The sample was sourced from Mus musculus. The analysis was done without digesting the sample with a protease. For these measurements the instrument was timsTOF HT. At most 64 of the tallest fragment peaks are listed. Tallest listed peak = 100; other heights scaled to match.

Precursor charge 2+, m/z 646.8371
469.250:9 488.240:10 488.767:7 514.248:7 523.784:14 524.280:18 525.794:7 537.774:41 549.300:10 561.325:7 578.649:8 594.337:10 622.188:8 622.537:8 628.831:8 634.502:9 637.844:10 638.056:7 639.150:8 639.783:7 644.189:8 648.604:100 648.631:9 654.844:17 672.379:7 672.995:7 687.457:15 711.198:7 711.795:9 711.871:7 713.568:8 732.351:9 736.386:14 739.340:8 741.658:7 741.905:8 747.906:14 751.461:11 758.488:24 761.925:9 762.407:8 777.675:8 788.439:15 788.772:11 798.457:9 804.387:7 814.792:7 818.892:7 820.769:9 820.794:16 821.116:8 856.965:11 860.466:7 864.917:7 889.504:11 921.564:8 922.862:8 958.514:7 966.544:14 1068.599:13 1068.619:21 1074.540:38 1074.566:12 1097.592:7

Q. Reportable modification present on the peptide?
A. No modifications to list.

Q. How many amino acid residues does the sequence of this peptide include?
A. It contains 13 residues.

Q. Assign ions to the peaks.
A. b10 2+ = 488.240; y9 2+ = 488.767; b11 2+ = 537.774; y5 = 561.325; b8 = 732.351; y8 = 889.504; y9-H2O = 958.514; b11 = 1074.540

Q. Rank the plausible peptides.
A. ASASSTNLKDVLS 0.99

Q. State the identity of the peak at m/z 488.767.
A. At m/z 488.767 the ion is y9 2+, which denotes the last 9 residues (STNLKDVLS), charge 2+.

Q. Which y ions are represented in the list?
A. y5, y8 and y9.